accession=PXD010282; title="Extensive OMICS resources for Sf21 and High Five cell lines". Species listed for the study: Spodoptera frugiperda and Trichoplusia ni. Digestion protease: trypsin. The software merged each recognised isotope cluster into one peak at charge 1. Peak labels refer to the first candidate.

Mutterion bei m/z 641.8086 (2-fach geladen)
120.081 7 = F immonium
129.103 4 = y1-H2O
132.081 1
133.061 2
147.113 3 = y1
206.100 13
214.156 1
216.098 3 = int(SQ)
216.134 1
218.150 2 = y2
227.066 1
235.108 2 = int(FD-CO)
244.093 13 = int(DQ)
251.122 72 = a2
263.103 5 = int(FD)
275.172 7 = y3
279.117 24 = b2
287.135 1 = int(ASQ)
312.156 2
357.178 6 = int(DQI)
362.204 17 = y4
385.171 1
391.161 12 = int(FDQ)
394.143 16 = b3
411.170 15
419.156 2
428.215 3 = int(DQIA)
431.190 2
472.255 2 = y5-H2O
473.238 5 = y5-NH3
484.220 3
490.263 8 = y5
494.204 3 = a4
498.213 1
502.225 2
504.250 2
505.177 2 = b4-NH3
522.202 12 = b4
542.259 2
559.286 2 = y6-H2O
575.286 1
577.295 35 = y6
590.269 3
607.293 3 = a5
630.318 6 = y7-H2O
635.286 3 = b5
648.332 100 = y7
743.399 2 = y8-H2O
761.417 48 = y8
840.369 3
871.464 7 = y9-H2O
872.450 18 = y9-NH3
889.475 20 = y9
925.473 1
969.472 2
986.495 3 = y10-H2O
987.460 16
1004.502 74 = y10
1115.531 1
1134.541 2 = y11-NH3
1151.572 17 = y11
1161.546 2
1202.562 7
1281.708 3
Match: MFDQIASQSGAK
Certainty: 99%
Elemental formula: C54H87N15O19S
Theoretical neutral mass: 1281.6023 Da
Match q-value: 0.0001
Organism: Trichoplusia ni